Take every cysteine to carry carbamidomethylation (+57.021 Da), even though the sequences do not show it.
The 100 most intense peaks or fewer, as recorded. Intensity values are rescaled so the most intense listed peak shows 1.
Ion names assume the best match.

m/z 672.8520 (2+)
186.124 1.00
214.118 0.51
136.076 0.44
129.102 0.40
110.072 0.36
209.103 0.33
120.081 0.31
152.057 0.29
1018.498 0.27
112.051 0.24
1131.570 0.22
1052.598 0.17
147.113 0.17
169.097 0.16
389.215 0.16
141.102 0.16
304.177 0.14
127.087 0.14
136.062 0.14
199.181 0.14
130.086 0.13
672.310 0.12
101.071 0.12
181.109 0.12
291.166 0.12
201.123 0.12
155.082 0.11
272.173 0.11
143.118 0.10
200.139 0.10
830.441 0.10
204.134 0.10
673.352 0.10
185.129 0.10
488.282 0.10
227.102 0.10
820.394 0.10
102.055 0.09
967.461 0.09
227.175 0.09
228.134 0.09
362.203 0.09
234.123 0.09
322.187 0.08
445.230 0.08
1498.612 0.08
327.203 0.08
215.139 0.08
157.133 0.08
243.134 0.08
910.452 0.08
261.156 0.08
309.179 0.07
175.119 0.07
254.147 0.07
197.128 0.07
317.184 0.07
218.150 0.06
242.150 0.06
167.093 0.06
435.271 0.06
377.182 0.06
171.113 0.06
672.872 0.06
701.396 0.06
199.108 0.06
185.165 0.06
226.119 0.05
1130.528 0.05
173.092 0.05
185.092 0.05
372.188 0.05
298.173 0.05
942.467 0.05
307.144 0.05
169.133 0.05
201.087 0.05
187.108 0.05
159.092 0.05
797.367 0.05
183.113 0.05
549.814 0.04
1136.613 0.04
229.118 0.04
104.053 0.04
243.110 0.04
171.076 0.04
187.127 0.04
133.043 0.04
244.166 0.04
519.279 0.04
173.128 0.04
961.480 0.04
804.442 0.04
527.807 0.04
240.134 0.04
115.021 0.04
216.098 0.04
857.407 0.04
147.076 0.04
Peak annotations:
147.113 → y1 +K
389.215 → y3 +NQ
488.282 → y4 +V
701.396 → y6 +NV
830.441 → y7 +E
961.480 → y8 +M
1018.498 → y9 +G
214.118 → b2 +NV
327.203 → b3 +L
129.102 → y1-H2O
130.086 → y1-NH3
372.188 → y3-NH3
186.124 → a2
101.071 → immonium Q
102.055 → immonium E
104.053 → immonium M
187.127 → a2 isotope
Possible identities: {"NVLGMENVVNQK": "99%"}
Mods: none
Theoretical neutral mass: 1343.6867 Da
Precursor error: +2.0 ppm
Backbone bonds with an ion: 8 of 11
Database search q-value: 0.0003
Order taken from the database: N1-V2, N7-V8, N10-Q11

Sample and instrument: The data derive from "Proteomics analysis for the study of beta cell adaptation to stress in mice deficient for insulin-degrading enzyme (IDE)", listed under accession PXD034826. Taxonomy: Mus musculus. Sample conditions: strain: NOD; material: pancreatic islets. Cleavage enzyme: trypsin. The mass spectrometer used for acquisition was timsTOF. Note that fragments of known charge are reported as if singly charged.